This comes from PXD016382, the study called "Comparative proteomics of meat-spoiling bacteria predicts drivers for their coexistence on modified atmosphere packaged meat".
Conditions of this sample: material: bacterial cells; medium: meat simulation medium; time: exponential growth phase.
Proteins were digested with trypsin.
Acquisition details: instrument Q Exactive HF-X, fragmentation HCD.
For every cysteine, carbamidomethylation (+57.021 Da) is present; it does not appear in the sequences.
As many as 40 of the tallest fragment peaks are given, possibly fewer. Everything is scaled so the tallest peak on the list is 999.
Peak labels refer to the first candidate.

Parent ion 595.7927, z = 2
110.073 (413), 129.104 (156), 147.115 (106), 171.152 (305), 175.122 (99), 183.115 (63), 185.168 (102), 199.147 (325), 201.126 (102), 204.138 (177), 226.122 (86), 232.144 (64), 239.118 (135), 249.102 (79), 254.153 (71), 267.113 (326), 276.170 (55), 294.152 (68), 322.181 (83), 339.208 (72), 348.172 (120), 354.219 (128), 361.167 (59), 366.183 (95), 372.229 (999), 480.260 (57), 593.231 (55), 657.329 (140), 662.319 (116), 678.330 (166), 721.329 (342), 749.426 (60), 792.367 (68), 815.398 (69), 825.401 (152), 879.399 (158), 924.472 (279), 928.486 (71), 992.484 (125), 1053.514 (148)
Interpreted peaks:
175.122: y1
678.330: y5
825.401: y6
924.472: y7
1053.514: y8
267.113: b2
366.183: b3
249.102: b2-H2O
348.172: b3-H2O
239.118: a2
110.073: H immonium
Matches: {"HEVFPYNER": "confident, 99%"}
Modifications: none
Formula: C54H75N15O16
Mass error: +16.1 ppm
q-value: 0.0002
Measured neutral mass: 1189.571 Da
Residues the ladder does not order: P5-E8